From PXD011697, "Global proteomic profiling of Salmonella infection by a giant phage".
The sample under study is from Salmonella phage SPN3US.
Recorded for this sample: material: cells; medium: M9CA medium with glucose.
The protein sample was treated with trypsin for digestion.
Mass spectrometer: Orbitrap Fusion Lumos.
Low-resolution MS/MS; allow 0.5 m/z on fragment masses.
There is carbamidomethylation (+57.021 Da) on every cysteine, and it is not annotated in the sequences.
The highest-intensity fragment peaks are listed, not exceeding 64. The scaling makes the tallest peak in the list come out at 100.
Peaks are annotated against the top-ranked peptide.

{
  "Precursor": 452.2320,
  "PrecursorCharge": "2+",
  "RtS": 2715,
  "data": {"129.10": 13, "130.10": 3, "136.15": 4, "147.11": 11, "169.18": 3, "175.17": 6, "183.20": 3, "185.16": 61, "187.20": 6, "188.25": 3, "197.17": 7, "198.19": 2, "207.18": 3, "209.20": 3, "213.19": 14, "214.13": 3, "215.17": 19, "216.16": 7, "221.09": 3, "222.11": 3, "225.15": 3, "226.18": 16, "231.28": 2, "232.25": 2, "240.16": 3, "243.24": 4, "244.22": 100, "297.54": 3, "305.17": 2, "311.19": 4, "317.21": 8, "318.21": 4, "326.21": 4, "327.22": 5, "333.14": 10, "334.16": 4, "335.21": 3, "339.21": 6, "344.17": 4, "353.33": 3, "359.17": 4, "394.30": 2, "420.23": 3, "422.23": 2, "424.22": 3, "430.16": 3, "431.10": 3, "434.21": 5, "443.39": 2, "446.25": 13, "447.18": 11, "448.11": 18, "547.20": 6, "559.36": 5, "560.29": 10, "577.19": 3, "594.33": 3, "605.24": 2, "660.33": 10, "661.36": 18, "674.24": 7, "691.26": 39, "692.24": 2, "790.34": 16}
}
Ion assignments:
147.11,y1
244.22,y2
359.17,y3
577.19,y4
691.26,y5
790.34,y6
213.19,b2
327.22,b3
660.33,b5
129.10,y1-H2O
226.18,y2-H2O
559.36,y4-H2O
560.29,y4-NH3
674.24,y5-NH3
185.16,a2
692.24,y5 iso1
Sequence: LVNW(diox)DPK
Estimated confidence: very likely, 90%
Modifications: dioxidation on W4
Elemental formula: C41H62N10O13
Calculated monoisotopic mass: 902.4498 Da
Error: -0.4 ppm
Intensity explained: 57%
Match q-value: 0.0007
Neutral mass: 902.449 Da
Order taken from the database: none